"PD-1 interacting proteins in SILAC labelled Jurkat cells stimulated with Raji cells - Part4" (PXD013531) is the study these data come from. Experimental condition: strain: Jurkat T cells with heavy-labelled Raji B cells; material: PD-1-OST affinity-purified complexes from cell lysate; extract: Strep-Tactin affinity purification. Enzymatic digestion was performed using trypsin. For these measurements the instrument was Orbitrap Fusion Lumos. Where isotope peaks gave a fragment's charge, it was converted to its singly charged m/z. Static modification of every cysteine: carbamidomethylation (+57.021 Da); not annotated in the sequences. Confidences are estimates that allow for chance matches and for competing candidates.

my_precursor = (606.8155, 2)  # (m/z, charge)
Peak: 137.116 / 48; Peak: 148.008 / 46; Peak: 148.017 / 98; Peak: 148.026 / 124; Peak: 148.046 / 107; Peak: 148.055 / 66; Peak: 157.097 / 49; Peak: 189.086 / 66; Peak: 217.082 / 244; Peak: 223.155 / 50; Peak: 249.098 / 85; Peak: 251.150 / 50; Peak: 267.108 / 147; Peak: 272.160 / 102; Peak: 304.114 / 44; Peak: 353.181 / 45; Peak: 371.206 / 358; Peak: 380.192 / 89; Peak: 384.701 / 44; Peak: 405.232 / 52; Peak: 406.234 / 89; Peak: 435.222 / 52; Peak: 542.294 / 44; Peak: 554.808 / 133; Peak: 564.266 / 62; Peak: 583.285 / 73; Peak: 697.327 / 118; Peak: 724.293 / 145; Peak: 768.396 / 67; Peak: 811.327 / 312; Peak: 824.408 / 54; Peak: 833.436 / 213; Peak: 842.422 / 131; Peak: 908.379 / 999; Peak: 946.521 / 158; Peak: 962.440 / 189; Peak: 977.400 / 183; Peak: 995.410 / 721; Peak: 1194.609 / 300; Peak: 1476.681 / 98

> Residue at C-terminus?
Arginine, symbol R.

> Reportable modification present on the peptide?
Yes, record a heavy SILAC label on K4 and a heavy SILAC label on R9.

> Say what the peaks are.
y2 = 371.206, y6 = 833.436, y7 = 946.521, b2 = 267.108, b7 = 842.422, y5 = 697.327, b3 = 380.192, b2-H2O = 249.098, y4 = 583.285, b7-H2O = 824.408, y8++ = 542.294

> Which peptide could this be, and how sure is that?
EHIK[Label:13C(6)15N(2)]NPDWR[Label:13C(6)15N(4)]
Est. probability: 0.99

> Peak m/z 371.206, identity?
You are looking at y2 at m/z 371.206, which corresponds to the last 2 residues (WR), charge 1+.

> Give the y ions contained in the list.
y2, y4, y5, y6, y7 and y8.